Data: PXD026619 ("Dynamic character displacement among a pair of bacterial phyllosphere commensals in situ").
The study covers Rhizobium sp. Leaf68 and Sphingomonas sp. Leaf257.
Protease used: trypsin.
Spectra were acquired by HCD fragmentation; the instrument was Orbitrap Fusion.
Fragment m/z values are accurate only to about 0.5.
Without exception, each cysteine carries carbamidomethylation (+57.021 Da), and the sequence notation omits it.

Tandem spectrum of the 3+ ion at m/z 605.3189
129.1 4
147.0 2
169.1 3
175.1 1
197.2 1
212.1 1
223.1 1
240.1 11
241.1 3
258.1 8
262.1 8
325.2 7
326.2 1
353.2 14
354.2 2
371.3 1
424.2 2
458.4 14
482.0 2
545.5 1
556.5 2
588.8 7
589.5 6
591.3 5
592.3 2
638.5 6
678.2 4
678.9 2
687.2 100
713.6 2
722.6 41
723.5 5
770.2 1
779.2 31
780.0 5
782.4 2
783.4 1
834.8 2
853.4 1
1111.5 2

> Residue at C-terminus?
Arginine, written R.

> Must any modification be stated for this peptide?
No, there is none to report.

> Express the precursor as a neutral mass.
Neutral mass = 3 × (m/z − 1.00728) = 1812.935 Da.

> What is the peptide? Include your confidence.
1) EQIAPVSQRVDSLESR 0.99

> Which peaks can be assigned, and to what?
- 687.2: y12++
- 722.6: y13++
- 779.2: y14++
- 458.4: y12+++
- 353.2: b3-H2O
- 240.1: b2-H2O
- 262.1: y2
- 258.1: b2
- 588.8: y10++
- 591.3: y5
- 424.2: b4-H2O
- 592.3: y5 M+1
- 853.4: b8